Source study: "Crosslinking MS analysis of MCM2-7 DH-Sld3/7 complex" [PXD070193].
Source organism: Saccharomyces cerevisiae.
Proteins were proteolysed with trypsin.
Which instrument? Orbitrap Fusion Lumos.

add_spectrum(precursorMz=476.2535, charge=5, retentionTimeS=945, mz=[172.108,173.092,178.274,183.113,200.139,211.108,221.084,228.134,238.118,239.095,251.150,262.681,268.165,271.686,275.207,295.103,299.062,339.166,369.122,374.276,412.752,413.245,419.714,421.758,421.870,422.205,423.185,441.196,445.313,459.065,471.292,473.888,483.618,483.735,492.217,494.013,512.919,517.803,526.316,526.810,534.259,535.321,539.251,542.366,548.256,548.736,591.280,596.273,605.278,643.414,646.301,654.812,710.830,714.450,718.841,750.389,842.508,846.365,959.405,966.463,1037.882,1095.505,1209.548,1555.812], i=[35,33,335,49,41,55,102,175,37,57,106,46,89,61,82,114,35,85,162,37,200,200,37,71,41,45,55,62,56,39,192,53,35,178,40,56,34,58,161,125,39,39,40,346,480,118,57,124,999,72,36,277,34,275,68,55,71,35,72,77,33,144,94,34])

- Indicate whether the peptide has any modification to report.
  No, nothing to report.

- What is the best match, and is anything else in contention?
  LHERVDSEENVQVQATPAVKK, very high, 99%

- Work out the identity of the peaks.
  y2: 275.207
y3: 374.276
y4: 445.313
y5: 542.366
y5++: 271.686
y6: 643.414
y7: 714.450
y8: 842.508
y8++: 421.758
y9++: 471.292
y10++: 535.321
b2: 251.150
b6: 750.389
b8: 966.463
b8++: 483.735
b9: 1095.505
b9++: 548.256
b10: 1209.548
b10++: 605.278
b11++: 654.812
b12++: 718.841
y8-H2O++: 412.752
y8-NH3++: 413.245
y10-H2O++: 526.316
y10-NH3++: 526.810
b9-H2O++: 539.251
b10-H2O++: 596.273
b11-NH3++: 646.301
internal-AT: 173.092
internal-VQ-CO: 200.139
internal-VQ: 228.134
internal-PAV: 268.165